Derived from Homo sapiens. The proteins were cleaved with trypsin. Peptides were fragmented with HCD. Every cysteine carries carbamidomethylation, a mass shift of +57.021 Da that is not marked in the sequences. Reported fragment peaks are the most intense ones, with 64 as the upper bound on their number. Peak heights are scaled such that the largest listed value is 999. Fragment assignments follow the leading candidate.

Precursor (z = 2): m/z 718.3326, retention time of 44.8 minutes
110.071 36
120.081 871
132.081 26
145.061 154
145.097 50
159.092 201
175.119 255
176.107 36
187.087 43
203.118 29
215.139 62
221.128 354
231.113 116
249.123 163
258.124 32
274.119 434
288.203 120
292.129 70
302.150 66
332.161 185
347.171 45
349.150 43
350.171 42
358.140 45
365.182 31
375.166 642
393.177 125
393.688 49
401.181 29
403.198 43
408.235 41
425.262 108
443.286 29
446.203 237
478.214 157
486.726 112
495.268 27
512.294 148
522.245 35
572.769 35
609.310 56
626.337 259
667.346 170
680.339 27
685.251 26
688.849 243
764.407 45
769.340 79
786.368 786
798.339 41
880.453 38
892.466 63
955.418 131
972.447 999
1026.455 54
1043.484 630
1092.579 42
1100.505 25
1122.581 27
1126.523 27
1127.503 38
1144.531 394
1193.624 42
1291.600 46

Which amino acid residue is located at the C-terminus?
Arginine (R)

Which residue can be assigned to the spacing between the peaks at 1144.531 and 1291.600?
gap=147.069; residue=phenylalanine (F); residue mass=147.068

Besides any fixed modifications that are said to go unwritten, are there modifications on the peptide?
Yes, it is modified: carbamylation on the N-terminus.

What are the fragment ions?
{"y1": 175.119, "y2": 288.203, "y3": 425.262, "y4": 512.294, "y5": 626.337, "y6": 786.368, "y6 2+": 393.688, "y7": 972.447, "y7 2+": 486.726, "y8": 1043.484, "y8 2+": 522.245, "y9": 1144.531, "y9 2+": 572.769, "y10": 1291.600, "b1": 145.061, "b2": 292.129, "b3": 393.177, "y3-NH3": 408.235, "y4-NH3": 495.268, "y5-NH3": 609.310, "y6-NH3": 769.340, "y7-NH3": 955.418, "y7-NH3 2+": 478.214, "y8-NH3": 1026.455, "y9-H2O": 1126.523, "y9-NH3": 1127.503, "b2-H2O": 274.119, "b3-H2O": 375.166, "b4-H2O": 446.203, "a3": 365.182, "internal FT-CO": 221.128, "internal FT-H2O": 231.113, "internal FT": 249.123, "internal AW": 258.124, "imm(H)": 110.071, "imm(F)": 120.081, "imm(W)": 159.092}

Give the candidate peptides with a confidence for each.
(+43.01)-TFTAWCNSHLR
Conf.: almost certain, 99%

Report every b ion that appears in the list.
b1, b2 and b3.

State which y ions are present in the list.
y1, y2, y3, y4, y5, y6, y7, y8, y9 and y10.

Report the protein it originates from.
Alpha-actinin-1 (ACTN1, P12814), residues 36 to 46 (not unique: other genes encoding it, 3).